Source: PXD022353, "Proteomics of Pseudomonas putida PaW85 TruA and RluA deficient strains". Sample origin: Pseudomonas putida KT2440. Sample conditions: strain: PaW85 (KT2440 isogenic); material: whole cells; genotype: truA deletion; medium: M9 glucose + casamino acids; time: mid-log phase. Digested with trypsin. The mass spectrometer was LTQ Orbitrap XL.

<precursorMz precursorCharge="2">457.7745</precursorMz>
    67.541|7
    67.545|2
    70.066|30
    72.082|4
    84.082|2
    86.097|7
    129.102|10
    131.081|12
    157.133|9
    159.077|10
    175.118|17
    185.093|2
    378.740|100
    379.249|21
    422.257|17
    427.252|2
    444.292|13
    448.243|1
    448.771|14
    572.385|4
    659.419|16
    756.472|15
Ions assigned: 70.066 is immonium P, 72.082 is immonium V, 84.082 is immonium K-NH3, 86.097 is immonium L/I, 131.081 is a2, 159.077 is b2, 175.118 is y1, 185.093 is internal SP, 378.740 is y7^2, 422.257 is y8^2, 444.292 is y4, 448.771 is precursor-H2O^2, 572.385 is y5, 659.419 is y6, 756.472 is y7
Hits:
  ASPSKGVIR, firm
Modifications: none
Molecular formula: C39H71N13O12
Theoretical neutral mass: 913.5345 Da
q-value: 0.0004
Species: Pseudomonas putida
Stretches of unproven order: G6-I8